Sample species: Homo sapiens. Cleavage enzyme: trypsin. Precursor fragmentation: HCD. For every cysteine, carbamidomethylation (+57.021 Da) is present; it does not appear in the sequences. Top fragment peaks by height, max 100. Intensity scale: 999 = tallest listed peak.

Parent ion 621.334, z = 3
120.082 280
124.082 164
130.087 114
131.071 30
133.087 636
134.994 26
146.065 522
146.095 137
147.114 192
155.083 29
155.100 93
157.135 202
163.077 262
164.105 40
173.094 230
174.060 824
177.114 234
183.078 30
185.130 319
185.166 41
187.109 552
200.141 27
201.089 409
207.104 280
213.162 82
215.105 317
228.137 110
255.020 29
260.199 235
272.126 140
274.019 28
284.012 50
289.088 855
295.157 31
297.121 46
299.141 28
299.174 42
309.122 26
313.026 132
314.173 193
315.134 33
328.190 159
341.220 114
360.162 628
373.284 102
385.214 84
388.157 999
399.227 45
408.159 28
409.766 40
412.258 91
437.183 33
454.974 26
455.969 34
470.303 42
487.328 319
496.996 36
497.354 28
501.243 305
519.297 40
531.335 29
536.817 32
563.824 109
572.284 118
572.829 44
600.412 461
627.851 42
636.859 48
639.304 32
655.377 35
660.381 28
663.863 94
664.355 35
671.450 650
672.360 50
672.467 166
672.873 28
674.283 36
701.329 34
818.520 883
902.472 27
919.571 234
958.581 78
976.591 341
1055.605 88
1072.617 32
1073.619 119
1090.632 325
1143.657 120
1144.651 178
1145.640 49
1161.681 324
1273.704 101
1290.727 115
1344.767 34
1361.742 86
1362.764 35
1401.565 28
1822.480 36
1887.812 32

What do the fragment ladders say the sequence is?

Given a precursor m/z of 621.334 and a charge of 3+, the neutral mass equals 1860.980 Da.

Take water plus a proton (19.018) as the start and read the y series from the C-terminus:
y1 147.114: +128.096 = K
y2 260.199: +113.085 = L/I
y3 373.284: +113.085 = L/I
y4 487.328: +114.044 = N
y5 600.412: +113.084 = L/I
y6 671.450: +71.038 = A
y7 818.520: +147.070 = F
y8 919.571: +101.051 = T
y9 976.591: +57.020 = G
y10 1090.632: +114.041 = N
y11 1161.681: +71.049 = A
y12 1290.727: +129.046 = E
How far from the last y ion to MH+? 571.26 = a gap that this step does not resolve

Stepping through the b ions from the N-terminus, beginning from a proton (1.007):
b1 174.060: +173.053 = M with the terminal +42.01
b2 289.088: +115.028 = D
b3 388.157: +99.069 = V
b4 501.243: +113.086 = L/I
b5 572.284: +71.041 = A
b6 701.329: +129.045 = E

So the match is [+42.0106]-MDVLAEANGTFALNLLK, and its mass works out to 1860.966 Da. Caveat: nothing in these steps tells L from I.

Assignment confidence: 0.99
Annotated peaks: Imm-F at 120.082, y1-NH3 at 130.087, a1 at 146.065, y1 at 147.114, int LA-CO at 157.135, int AE-CO at 173.094, b1 at 174.060, int AE-H2O at 183.078, int LA at 185.130, int VL-CO at 185.166, int DV-CO at 187.109, int LN-CO at 200.141, int AE at 201.089, int VL at 213.162, int DV at 215.105, int LN at 228.137, y2 at 260.199, int AEA at 272.126, b2 at 289.088, int EAN-H2O at 297.121, int ALN at 299.174, int LAE at 314.173, int EAN at 315.134, int DVL at 328.190, int LNL at 341.220, a3 at 360.162, y3 at 373.284, int LAEA at 385.214, b3 at 388.157, int DVLA at 399.227, y7^2 at 409.766, int ALNL at 412.258, y4-NH3 at 470.303, y4 at 487.328, b4 at 501.243, y10-H2O^2 at 536.817, b5 at 572.284, y11-NH3^2 at 572.829, y5 at 600.412, y12-H2O^2 at 636.859, y6 at 671.450, y13-NH3^2 at 672.873, b6 at 701.329, y7 at 818.520, y8 at 919.571, y9-H2O at 958.581, y9 at 976.591, y10-H2O at 1072.617, y10 at 1090.632, y11-H2O at 1143.657, y11-NH3 at 1144.651, y11 at 1161.681, y12 at 1290.727, y13 at 1361.742